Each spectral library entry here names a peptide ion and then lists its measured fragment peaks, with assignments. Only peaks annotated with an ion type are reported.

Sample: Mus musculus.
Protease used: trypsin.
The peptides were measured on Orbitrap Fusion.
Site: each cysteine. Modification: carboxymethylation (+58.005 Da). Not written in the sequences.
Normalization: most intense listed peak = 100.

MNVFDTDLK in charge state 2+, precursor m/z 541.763
104.053 57 imm(M)
120.081 53 imm(F)
129.102 39 y1-H2O
130.087 20 y1-NH3
147.113 29 y1
229.065 20 b2-NH3
246.092 100 b2
260.198 44 y2
345.161 17 b3
476.275 27 y4
479.181 22 int(FDTD)
591.302 51 y5
738.371 89 y6
837.437 57 y7
934.455 15 y8-NH3
951.480 40 y8
Match confidence: 99%

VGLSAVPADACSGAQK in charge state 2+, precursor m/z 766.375
258.146 5 y2-NH3
270.183 3 b3
329.184 6 y3-NH3
339.204 4 b4-H2O
357.214 2 b4
400.258 7 a5
403.234 2 y4
410.242 7 b5-H2O
428.253 17 b5
490.264 3 y5
499.328 5 a6
503.222 4 y10²⁺
509.311 4 b6-H2O
527.323 5 b6
651.280 3 y6
722.319 7 y7
837.347 3 y8
908.388 4 y9
987.427 2 y10-H2O
988.418 4 y10-NH3
1005.436 100 y10
1104.506 9 y11
1175.541 4 y12
1262.576 4 y13
Match confidence: 99%